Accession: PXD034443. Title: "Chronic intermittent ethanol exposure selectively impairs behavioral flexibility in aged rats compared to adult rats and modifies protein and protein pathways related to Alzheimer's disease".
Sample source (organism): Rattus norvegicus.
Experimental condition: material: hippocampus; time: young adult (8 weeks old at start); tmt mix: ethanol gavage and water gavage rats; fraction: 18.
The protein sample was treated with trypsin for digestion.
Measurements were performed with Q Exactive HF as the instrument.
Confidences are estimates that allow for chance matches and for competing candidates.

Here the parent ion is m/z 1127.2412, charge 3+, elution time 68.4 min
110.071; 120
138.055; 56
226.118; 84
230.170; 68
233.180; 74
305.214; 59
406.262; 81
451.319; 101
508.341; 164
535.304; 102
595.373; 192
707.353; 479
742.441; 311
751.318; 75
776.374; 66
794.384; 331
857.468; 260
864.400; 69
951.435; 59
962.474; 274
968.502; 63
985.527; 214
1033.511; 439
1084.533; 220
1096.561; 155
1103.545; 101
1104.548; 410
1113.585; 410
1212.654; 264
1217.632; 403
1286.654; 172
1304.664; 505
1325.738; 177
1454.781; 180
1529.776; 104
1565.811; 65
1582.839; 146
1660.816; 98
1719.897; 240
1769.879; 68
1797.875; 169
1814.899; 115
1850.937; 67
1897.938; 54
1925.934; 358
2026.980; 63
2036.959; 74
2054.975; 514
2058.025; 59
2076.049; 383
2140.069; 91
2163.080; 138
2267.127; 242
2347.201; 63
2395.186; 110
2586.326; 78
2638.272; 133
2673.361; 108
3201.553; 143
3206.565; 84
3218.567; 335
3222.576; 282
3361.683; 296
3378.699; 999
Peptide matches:
* [TMTpro]-TEGDSPAAALSPQMHQELVQQDFSGK[TMTpro] (moderate)
Peak identities: 110.071: imm. H, 226.118: internal PQ, 305.214: tag ion, 406.262: b1, 451.319: y1, 508.341: y2, 535.304: b2, 595.373: y3, 707.353: b4, 742.441: y4, 751.318: internal PQMHQE, 776.374: b5-H2O, 794.384: b5, 857.468: y5, 962.474: b7, 968.502: y6-NH3, 985.527: y6, 1033.511: b8, 1084.533: b18^2, 1096.561: y7-NH3, 1104.548: b9, 1113.585: y7, 1212.654: y8, 1217.632: b10, 1286.654: b11-H2O, 1304.664: b11, 1325.738: y9, 1454.781: y10, 1529.776: b13, 1565.811: y11-NH3, 1582.839: y11, 1660.816: b14, 1719.897: y12, 1769.879: a15, 1797.875: b15, 1850.937: y13, 1897.938: a16, 1925.934: b16, 2026.980: a17, 2036.959: b17-H2O, 2054.975: b17, 2058.025: y15-H2O, 2076.049: y15, 2163.080: y16, 2267.127: b19, 2347.201: y18, 2395.186: b20, 2586.326: y21, 2638.272: b22, 2673.361: y22